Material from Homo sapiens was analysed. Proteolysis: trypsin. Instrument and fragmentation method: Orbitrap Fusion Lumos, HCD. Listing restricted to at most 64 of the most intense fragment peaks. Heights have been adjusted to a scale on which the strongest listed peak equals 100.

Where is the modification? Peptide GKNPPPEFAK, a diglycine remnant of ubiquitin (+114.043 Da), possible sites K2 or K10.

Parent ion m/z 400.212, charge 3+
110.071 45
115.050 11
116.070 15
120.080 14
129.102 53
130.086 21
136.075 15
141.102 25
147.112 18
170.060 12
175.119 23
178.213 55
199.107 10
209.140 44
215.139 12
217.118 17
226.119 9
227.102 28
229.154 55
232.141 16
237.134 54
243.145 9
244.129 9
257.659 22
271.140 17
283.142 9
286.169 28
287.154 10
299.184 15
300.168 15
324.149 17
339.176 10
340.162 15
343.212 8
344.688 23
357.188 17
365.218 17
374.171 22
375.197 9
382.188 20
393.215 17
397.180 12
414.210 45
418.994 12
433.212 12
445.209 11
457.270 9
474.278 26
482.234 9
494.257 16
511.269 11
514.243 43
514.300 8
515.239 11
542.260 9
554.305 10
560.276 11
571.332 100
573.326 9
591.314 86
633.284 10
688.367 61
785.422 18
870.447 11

K2 carries the modification: GK[+114.0429]NPPPEFAK. What is seen for y6^2 at 344.688, b3 at 414.210 and y6 at 688.367 fits K2 and does not fit K10.

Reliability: 99%
Marked peaks: 147.11 is y1, 365.22 is y3, 494.26 is y4, 591.31 is y5, 688.37 is y6, 344.69 is y6^2, 785.42 is y7, 393.22 is y7^2, 300.17 is b2, 414.21 is b3, 511.27 is b4, 129.10 is y1-H2O, 130.09 is y1-NH3, 287.15 is y5-H2O^2, 283.14 is b2-NH3, 397.18 is b3-NH3, 482.23 is b8-H2O^2, 374.17 is internal PEF, 445.21 is internal PEFA, 542.26 is internal PPEFA, 120.08 is immonium F